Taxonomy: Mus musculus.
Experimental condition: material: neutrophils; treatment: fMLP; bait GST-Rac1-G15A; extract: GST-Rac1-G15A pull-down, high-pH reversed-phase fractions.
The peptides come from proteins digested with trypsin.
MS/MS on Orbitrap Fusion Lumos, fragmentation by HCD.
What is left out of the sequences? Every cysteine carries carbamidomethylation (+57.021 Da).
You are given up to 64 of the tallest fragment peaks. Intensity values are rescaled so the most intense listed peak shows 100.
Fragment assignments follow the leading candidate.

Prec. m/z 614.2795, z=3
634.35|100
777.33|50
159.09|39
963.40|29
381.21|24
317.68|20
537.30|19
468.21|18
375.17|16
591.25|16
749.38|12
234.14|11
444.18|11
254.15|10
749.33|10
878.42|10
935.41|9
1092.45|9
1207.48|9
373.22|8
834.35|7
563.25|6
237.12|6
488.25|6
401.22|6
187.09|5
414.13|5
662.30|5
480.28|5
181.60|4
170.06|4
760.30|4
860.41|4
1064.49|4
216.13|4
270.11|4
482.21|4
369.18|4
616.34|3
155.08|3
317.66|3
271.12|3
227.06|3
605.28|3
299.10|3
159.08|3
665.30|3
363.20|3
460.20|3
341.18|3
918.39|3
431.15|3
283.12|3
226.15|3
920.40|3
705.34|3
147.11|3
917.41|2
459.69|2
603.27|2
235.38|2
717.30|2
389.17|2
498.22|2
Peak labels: y1 147.11, y2 234.14, y3 381.21, y4 480.28, y5 537.30, y6 634.35, y6++ 317.68, y7 749.38, y8 878.42, y9 1064.49, b4 444.18, b5 591.25, b6 777.33, b6++ 389.17, b7 963.40, b7++ 482.21, b8 1092.45, b9 1207.48, y2-H2O 216.13, y3-H2O 363.20, y6-H2O 616.34, y8-H2O 860.41, b6-NH3 760.30, a5 563.25, a6 749.33, a7 935.41, int(PG) 155.08, int(PGV) 254.15, int(N(deam)PG) 270.11, int(N(deam)PGV) 369.18, int(PGVF) 401.22, int(WEN(deam)) 431.15, int(PGVFS) 488.25, int(DRFW) 605.28, Imm-W 159.09
Best candidate: DGDRFWWEN(deam)PGVFSK - high
Mods: deamidation on N9
Theoretical neutral mass: 1839.8216 Da
Precursor mass error: -2.7 ppm
Share of listed intensity explained: 77%
Bonds covered: 11 of 14
Source protein: Myeloperoxidase (Mpo, P11247)
Location: 648-662
Residues whose order the peaks leave open: D1-R4